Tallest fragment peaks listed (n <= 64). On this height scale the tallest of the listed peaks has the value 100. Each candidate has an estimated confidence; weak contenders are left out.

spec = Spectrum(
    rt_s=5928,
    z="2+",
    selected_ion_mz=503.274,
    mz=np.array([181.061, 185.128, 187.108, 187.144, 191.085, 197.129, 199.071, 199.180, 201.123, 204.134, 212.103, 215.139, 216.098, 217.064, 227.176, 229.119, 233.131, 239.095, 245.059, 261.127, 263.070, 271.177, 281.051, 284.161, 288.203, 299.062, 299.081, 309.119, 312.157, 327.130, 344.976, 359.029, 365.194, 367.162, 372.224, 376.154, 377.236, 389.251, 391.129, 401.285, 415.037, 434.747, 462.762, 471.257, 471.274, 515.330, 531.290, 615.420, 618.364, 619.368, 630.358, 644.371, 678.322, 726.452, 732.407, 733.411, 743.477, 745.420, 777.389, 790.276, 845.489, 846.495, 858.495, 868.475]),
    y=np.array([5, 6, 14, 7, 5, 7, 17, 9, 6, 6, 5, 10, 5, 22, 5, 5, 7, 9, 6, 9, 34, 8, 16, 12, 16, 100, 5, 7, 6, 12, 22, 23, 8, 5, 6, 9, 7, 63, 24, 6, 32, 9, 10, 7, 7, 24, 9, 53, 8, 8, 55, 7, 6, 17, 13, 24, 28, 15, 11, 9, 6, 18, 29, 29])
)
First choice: M[Oxidation]DQLITLR [almost certain, 99%]
Modified residues: oxidation on M1 | Formula: C42H76N12O14S | Calculated monoisotopic mass: 1004.5325 Da | Explained intensity: 29% | Bonds covered: 4 of 7 | Taxon: Chlorobaculum tepidum | Order not fixed by the main ion series: M1-D2, L7-R8
Marked peaks: [(288.20, "y2"), (389.25, "y3"), (615.42, "y5"), (743.48, "y6"), (263.07, "b2"), (391.13, "b3"), (271.18, "y2-NH3"), (372.22, "y3-NH3"), (726.45, "y6-NH3"), (199.07, "b2-CH4SO"), (245.06, "b2-H2O"), (327.13, "b3-CH4SO"), (471.27, "precursor-CH4SO^2")]
Likely interfering peptide: M[Oxidation]DIDNLLR (2+, m/z 503.25): b3 376.15, y3 401.29, y4 515.33, y5 630.36

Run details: Organism(s): Chlorobaculum tepidum TLS. Conditions of this sample: material: whole cell lysate; time: 40 hours post incubation. Digestion protease: trypsin. Fragmentation was carried out by HCD.